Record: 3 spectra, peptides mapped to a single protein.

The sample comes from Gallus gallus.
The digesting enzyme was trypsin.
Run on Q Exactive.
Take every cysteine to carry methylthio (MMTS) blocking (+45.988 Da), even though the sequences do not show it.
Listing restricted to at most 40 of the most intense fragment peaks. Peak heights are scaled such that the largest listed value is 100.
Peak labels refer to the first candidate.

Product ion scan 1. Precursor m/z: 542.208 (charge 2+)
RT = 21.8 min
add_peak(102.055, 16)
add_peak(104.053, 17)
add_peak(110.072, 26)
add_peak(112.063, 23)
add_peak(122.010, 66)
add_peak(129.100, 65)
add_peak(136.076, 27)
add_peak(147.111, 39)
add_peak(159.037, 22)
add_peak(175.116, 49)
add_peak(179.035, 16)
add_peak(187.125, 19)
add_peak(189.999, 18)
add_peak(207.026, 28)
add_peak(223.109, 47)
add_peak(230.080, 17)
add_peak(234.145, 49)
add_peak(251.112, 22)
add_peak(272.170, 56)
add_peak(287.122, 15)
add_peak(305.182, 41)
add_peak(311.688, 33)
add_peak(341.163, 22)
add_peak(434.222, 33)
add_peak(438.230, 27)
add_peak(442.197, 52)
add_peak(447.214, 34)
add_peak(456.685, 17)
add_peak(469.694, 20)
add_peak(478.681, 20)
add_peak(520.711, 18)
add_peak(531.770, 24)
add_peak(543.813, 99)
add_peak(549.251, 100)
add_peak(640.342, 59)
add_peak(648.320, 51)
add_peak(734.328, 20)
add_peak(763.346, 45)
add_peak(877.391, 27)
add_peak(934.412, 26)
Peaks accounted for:
102.055 → E immonium
122.010 → a1+
147.111 → y1+
207.026 → b2+
234.145 → y2+
305.182 → y3+
434.222 → y4+
549.251 → y5+
648.320 → y6+
763.346 → y7+
877.391 → y8+
934.412 → y9+
First choice: CGNDVDEASK (0.99)

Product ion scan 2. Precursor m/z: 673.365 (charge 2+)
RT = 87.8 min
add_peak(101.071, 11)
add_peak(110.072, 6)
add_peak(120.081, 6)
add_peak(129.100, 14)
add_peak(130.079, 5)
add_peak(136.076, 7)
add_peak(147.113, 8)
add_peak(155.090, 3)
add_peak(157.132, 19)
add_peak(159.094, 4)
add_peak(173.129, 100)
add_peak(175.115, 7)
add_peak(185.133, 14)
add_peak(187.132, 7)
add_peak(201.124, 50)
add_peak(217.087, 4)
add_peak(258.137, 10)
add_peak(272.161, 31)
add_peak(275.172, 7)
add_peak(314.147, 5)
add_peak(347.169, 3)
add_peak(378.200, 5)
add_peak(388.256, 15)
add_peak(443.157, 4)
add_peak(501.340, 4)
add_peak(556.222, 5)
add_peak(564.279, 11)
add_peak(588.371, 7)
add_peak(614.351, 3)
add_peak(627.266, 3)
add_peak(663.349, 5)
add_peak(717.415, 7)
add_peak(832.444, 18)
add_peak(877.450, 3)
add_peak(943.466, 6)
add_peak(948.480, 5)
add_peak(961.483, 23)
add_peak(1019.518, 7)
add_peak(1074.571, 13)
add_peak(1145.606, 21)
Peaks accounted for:
101.071 → Q immonium
147.113 → y1+
173.129 → a2+
201.124 → b2+
272.161 → b3+
275.172 → y2+
388.256 → y3+
501.340 → y4+
588.371 → y5+
717.415 → y6+
832.444 → y7+
943.466 → y8-H2O+
961.483 → y8+
1074.571 → y9+
1145.606 → y10+
First choice: SIALEDESILQK (0.99)

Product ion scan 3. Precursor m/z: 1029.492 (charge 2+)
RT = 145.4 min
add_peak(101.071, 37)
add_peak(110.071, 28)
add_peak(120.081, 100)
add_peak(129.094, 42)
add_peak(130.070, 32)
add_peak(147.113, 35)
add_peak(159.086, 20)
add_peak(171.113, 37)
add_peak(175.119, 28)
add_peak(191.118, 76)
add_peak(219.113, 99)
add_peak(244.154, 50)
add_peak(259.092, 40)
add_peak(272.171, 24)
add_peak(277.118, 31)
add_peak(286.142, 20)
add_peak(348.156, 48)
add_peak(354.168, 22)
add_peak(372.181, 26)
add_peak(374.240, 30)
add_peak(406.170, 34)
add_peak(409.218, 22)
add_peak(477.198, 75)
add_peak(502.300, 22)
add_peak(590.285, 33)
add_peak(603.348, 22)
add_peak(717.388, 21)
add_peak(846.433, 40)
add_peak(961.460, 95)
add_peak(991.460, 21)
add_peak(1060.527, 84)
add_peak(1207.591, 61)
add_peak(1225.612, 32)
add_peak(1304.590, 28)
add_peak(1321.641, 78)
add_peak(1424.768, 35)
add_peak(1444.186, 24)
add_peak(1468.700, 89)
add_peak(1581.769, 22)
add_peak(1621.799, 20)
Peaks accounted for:
101.071 → Q immonium
120.081 → F immonium
147.113 → y1+
191.118 → a2+
219.113 → b2+
259.092 → internal-EE
277.118 → internal-FE
348.156 → b3+
374.240 → y3+
477.198 → b4+
502.300 → y4+
590.285 → b5+
603.348 → y5+
717.388 → y6+
846.433 → y7+
961.460 → y8+
1060.527 → y9+
1207.591 → y10+
1321.641 → y11+
1468.700 → y12+
First choice: AFEELFNFVDENTQVQK (0.99)

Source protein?
Poly [ADP-ribose] polymerase (A0A8V0ZUP5).